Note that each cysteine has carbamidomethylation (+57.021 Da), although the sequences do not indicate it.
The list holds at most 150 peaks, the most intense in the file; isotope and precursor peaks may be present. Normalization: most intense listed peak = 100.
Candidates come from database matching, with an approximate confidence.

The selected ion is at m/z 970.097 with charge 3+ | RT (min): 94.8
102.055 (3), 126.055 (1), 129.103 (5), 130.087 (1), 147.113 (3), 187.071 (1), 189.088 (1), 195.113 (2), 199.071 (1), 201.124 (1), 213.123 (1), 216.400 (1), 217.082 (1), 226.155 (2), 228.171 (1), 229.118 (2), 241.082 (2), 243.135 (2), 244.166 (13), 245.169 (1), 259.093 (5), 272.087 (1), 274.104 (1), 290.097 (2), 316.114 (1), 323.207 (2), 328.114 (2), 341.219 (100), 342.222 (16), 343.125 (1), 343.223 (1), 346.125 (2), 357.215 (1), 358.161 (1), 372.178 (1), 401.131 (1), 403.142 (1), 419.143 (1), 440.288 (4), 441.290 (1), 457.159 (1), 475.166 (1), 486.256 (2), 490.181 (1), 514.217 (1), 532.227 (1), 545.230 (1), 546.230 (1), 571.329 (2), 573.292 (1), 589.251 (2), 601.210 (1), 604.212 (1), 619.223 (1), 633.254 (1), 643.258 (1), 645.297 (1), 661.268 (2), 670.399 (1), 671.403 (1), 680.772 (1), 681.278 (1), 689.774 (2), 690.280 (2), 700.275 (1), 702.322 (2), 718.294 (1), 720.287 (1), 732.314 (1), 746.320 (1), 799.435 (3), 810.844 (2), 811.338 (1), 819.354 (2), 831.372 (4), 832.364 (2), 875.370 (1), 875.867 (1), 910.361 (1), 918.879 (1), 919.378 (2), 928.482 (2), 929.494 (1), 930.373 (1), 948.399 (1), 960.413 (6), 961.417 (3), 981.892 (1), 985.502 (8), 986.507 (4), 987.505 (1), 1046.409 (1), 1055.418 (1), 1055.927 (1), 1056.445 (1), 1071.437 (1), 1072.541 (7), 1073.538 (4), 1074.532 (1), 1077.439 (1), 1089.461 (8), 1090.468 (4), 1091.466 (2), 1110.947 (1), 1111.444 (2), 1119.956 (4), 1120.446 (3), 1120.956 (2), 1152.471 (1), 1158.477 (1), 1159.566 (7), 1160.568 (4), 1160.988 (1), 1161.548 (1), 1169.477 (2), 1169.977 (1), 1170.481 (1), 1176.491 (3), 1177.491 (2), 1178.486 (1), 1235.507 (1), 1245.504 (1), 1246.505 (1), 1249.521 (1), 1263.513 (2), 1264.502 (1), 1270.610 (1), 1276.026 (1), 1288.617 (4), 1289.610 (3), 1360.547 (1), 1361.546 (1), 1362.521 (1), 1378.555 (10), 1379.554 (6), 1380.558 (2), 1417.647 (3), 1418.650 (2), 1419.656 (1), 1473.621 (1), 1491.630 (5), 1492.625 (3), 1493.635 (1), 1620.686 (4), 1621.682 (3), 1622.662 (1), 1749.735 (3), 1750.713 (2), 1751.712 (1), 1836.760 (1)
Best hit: KVEESEEEESSDLEESSGEEVMVPPK
How sure: 99%
Not ruled out: nothing close
PTMs: none
Calculated monoisotopic mass: 2907.2703 Da
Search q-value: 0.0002
Order not fixed by the main ion series: K1-V2
Explained peaks:
102.055: imm(E)
129.103: y1-H2O
130.087: y1-NH3
147.113: y1
187.071: GE internal
189.088: ES-CO internal
195.113: PP internal
199.071: ES-H2O internal
201.124: VE-CO internal
217.082: ES internal
226.155: y2-H2O
228.171: b2
229.118: VE internal
241.082: EE-H2O internal
243.135: LE internal
244.166: y2
245.169: y2 13C
259.093: EE internal
272.087: SSD-H2O internal
274.104: SGE internal
290.097: SSD internal
316.114: GEE internal
323.207: y3-H2O
328.114: EES-H2O internal
341.219: y3
342.222: y3 13C
343.223: y3 13C2
346.125: EES internal
357.215: b3
358.161: VEE internal
372.178: LEE internal
419.143: ESSD internal
440.288: y4
441.290: y4 13C
475.166: EESE internal
486.256: b4
545.230: b9++
571.329: y5
573.292: b5
670.399: y6
671.403: y6 13C
680.772: b12-H2O++
681.278: b12-H2O++ 13C
689.774: b12++
690.280: b12++ 13C
702.322: b6
746.320: b13++
799.435: y7
810.844: b14++
811.338: b14++ 13C
831.372: b7
875.370: b15++
875.867: b15++ 13C
910.361: b16-NH3++
918.879: b16++
928.482: y8
960.413: b8
961.417: b8 13C
981.892: b18-H2O++
985.502: y9
986.507: y9 13C
987.505: y9 13C2
1046.409: b19-H2O++
1055.418: b19++
1055.927: b19++ 13C
1071.437: b9-H2O
1072.541: y10
1073.538: y10 13C
1074.532: y10 13C2
1089.461: b9
1090.468: b9 13C
1091.466: b9 13C2
1110.947: b20-H2O++
1111.444: b20-NH3++
1119.956: b20++
1158.477: b10-H2O
1159.566: y11
1160.568: y11 13C
1160.988: b21-NH3++
1169.477: b21++
1169.977: b21++ 13C
1170.481: b21++ 13C2
1176.491: b10
1177.491: b10 13C
1178.486: b10 13C2
1245.504: b11-H2O
1246.505: b11-H2O 13C
1263.513: b11
1270.610: y12-H2O
1276.026: b23-NH3++
1288.617: y12
1289.610: y12 13C
1360.547: b12-H2O
1361.546: b12-H2O 13C
1378.555: b12
1379.554: b12 13C
1380.558: b12 13C2
1417.647: y13
1418.650: y13 13C
1419.656: y13 13C2
1473.621: b13-H2O
1491.630: b13
1492.625: b13 13C
1493.635: b13 13C2
1620.686: b14
1621.682: b14 13C
1749.735: b15
1836.760: b16

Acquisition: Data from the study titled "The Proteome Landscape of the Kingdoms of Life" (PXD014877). Proteolysis was carried out with trypsin. Fragmentation: HCD; instrument: Q Exactive.